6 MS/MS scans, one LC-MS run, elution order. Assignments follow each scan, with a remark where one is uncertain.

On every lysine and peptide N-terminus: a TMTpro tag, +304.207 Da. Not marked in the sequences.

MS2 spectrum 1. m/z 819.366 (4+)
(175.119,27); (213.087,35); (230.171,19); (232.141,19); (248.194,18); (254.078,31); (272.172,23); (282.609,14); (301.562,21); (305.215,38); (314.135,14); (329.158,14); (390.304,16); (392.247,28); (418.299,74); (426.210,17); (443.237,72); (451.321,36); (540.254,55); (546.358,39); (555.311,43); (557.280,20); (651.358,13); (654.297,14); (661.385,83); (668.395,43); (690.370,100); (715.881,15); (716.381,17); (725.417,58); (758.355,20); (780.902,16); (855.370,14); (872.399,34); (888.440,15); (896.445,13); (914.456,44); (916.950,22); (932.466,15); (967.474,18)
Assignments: 690.370 (y6), 661.385 (b3), 418.299 (b1), 546.358 (b2), 305.215 (cleaved tag), 175.119 (y1), 272.172 (y2), 916.950 (y17-H3PO4 2+), 967.474 (y18-H3PO4 2+), 716.381 (y13-H3PO4 2+ isotope), 390.304 (a1), 888.440 (y16-H3PO4 2+), 715.881 (y13-H3PO4 2+), 932.466 (b6-H3PO4), 314.135 (int. PDT), 651.358 (y12-H3PO4 2+)
First choice: LQDS[Phospho]SDPDTGSEEEVSSRLS[Phospho]PPHSPR via the M+1 peak (prob. 35%) or LQDSS[Phospho]DPDTGSEEEVSSRLS[Phospho]PPHSPR via the M+1 peak (prob. 30%) or LQDS[Phospho]SDPDTGSEEEVS[Phospho]SRLSPPHSPR via the M+1 peak (prob. 5%) or LQDS[Phospho]SDPDTGSEEEVSS[Phospho]RLSPPHSPR via the M+1 peak (prob. 5%)
Localization is not certain.

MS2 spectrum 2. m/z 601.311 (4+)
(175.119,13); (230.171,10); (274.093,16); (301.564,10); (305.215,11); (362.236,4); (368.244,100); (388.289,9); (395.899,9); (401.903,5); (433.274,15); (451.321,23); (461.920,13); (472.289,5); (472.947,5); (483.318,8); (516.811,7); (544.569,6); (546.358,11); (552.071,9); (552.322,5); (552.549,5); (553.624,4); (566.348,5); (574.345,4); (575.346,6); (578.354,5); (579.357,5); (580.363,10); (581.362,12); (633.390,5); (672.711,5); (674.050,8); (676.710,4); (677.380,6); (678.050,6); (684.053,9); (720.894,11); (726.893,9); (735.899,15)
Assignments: 368.244 (y4 2+), 433.274 (b2), 175.119 (y1), 305.215 (cleaved tag), 546.358 (b3), 516.811 (y7-H3PO4 2+), 633.390 (b4), 362.236 (b1)
First choice: GALSS[Phospho]SLRDLS[Phospho]DAGKR via the M+1 peak (prob. 30%) or GALSSS[Phospho]LRDLS[Phospho]DAGKR via the M+1 peak (prob. 20%) or GALSS[Phospho]S[Phospho]LRDLSDAGKR via the M+1 peak (prob. 5%)
Localization is not certain.

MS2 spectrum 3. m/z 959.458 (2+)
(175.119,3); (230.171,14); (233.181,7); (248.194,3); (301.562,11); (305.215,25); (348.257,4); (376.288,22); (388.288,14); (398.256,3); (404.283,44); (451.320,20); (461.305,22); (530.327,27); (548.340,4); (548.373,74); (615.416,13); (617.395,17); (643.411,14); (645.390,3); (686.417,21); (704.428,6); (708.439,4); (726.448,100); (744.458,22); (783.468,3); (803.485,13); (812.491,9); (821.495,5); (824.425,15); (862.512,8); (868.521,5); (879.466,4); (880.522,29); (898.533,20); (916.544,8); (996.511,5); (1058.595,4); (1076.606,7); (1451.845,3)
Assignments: 548.373 (y2), 404.283 (b1), 530.327 (b3-H3PO4), 305.215 (cleaved tag), 376.288 (a1), 461.305 (b2), 898.533 (y6-H3PO4), 451.320 (y1), 617.395 (y3-H3PO4), 824.425 (b5-H3PO4), 643.411 (b4-H3PO4), 704.428 (y4-H3PO4), 996.511 (y6)
First choice: VGS[Phospho]LT[Phospho]PPSS[Phospho]PK (prob. 95%)

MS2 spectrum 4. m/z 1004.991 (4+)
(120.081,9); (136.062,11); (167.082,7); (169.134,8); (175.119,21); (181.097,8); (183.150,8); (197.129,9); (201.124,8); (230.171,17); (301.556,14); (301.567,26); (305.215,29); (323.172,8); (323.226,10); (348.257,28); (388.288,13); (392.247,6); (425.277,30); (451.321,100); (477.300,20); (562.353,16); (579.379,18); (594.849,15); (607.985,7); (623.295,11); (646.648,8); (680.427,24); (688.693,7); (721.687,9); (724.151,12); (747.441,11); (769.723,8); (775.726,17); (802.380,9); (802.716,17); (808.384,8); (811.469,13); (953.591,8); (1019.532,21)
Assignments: 451.321 (y1), 305.215 (cleaved tag), 680.427 (y3), 477.300 (b3 2+), 579.379 (y2), 562.353 (y2-NH3), 811.469 (y4), 953.591 (b3)
First choice: KSEPS[Phospho]S[Phospho]PDHGSSAIEQDLAALDAEMTQK via the M+2 peak (prob. 15%) or KSEPSS[Phospho]PDHGSS[Phospho]AIEQDLAALDAEMTQK via the M+2 peak (prob. 15%) or KSEPSS[Phospho]PDHGS[Phospho]SAIEQDLAALDAEMTQK via the M+2 peak (prob. 15%) or KSEPS[Phospho]SPDHGS[Phospho]SAIEQDLAALDAEMTQK via the M+2 peak (prob. 5%)
Localization is not certain.

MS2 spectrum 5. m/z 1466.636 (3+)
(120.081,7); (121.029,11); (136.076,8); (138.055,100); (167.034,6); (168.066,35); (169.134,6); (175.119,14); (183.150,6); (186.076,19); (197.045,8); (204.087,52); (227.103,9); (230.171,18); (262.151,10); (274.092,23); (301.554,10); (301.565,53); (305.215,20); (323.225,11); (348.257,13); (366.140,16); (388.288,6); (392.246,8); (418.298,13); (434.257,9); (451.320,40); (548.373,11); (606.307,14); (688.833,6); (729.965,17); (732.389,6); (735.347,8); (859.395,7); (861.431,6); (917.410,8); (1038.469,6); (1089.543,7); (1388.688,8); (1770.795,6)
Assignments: 305.215 (cleaved tag), 175.119 (y1), 606.307 (b3), 262.151 (y2), 434.257 (b1), 1388.688 (y12), 735.347 (b4), 859.395 (b13 2+), 1089.543 (y9), 861.431 (y7), 1038.469 (b17 2+), 688.833 (b10 2+), 732.389 (y6)
First choice: EGDELGEGERPEDDTAAIELS[Phospho]S[Phospho]DEAVEVEEVIEESR via the M+1 peak (prob. 75%) or EGDELGEGERPEDDT[Phospho]AAIELSS[Phospho]DEAVEVEEVIEESR via the M+1 peak (prob. 5%) or EGDELGEGERPEDDT[Phospho]AAIELS[Phospho]SDEAVEVEEVIEESR via the M+1 peak (prob. 5%)
Localization is not certain.

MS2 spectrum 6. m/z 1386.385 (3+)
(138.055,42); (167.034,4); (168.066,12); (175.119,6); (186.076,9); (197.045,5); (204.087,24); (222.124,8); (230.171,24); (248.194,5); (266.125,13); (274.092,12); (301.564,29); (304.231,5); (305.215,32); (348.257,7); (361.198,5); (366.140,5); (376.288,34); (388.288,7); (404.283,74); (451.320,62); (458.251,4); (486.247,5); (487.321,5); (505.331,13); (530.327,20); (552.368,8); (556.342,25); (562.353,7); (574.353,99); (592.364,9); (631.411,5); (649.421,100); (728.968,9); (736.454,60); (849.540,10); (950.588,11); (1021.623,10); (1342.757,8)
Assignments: none
First choice: unidentified

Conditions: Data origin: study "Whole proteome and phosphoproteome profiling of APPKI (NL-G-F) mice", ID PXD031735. The sample under study is from Mus musculus. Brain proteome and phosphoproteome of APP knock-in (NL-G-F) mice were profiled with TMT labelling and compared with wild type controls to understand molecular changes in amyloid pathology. Sample details: material: brain. Proteolysis was carried out with trypsin. Fragmentation: HCD; instrument: Q Exactive HF.